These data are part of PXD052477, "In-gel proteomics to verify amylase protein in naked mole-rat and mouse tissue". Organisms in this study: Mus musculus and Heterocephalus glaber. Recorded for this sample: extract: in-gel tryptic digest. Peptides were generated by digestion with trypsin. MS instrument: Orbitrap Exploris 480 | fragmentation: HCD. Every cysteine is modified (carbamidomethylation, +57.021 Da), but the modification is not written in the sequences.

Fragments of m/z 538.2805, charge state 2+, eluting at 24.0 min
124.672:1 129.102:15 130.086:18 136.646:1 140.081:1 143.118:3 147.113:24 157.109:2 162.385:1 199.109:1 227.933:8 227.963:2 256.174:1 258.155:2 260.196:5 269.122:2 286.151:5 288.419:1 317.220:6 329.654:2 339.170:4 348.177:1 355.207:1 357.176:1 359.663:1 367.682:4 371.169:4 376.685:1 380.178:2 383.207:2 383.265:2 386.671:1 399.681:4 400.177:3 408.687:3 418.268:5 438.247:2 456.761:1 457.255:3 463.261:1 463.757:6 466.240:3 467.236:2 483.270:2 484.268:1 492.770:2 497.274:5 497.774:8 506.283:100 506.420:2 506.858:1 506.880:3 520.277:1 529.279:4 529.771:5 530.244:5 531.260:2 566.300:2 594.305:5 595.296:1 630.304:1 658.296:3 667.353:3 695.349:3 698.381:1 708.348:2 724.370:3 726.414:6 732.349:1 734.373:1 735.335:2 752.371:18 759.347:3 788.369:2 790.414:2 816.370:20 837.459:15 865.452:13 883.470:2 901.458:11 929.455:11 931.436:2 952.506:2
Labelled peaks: 147.113 is y1 +K, 260.196 is y2 +I, 317.220 is y3 +G, 418.268 is y4 +T, 790.414 is y7 +PM[Oxidation]Q, 286.151 is b2 +RE, 383.207 is b3 +P, 530.244 is b4 +M[Oxidation], 658.296 is b5 +Q, 329.654 is b5^2, 759.347 is b6 +T, 380.178 is b6^2, 816.370 is b7 +G, 408.687 is b7^2, 929.455 is b8 +I, 129.102 is y1-H2O, 130.086 is y1-NH3, 726.414 is y7-CH4SO, 269.122 is b2-NH3, 466.240 is b4-CH4SO, 594.305 is b5-CH4SO, 695.349 is b6-CH4SO, 371.169 is b6-H2O^2, 752.371 is b7-CH4SO, 399.681 is b7-H2O^2, 400.177 is b7-NH3^2, 865.452 is b8-CH4SO, 258.155 is a2, 355.207 is a3, 630.304 is a5, 901.458 is a8, 506.283 is parent-CH4SO^2, 529.279 is parent-H2O^2, 529.771 is parent-NH3^2
First choice: REPM[Oxidation]QTGIK
Match confidence: 99%
Mods: oxidation on M4 | Molecular formula: C44H78N14O15S | Calculated mass: 1074.5492 Da | Cleavages seen: 7 of 8 | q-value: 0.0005 | Peptide ends: one end was not made by the enzyme